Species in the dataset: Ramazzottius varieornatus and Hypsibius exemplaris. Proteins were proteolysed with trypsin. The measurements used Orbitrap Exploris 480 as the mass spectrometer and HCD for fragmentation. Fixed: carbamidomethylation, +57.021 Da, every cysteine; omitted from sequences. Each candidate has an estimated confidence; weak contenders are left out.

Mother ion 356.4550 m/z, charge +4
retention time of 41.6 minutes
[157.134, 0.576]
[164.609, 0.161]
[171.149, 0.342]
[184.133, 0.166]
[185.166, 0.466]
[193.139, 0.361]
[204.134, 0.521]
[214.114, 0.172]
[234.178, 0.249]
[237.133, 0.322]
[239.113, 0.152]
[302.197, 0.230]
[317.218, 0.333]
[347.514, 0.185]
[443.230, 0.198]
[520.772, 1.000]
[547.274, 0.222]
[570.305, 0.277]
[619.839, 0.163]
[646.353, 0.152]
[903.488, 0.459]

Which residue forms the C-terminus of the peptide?
K (lysine).

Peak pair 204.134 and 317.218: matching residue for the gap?
Measured gap 113.084 versus residue mass 113.084: a match to leucine or isoleucine (L/I).

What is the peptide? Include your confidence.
{"ALVVHEKVDDLGK": "99%"}

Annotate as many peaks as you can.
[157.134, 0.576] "a2"
[164.609, 0.161] "n/a"
[171.149, 0.342] "n/a"
[184.133, 0.166] "n/a"
[185.166, 0.466] "n/a"
[193.139, 0.361] "n/a"
[204.134, 0.521] "y2"
[214.114, 0.172] "n/a"
[234.178, 0.249] "n/a"
[237.133, 0.322] "internal VH"
[239.113, 0.152] "n/a"
[302.197, 0.230] "n/a"
[317.218, 0.333] "y3"
[347.514, 0.185] "y9^3+"
[443.230, 0.198] "n/a"
[520.772, 1.000] "y9^2+"
[547.274, 0.222] "y5"
[570.305, 0.277] "y10^2+"
[619.839, 0.163] "y11^2+"
[646.353, 0.152] "n/a"
[903.488, 0.459] "y8"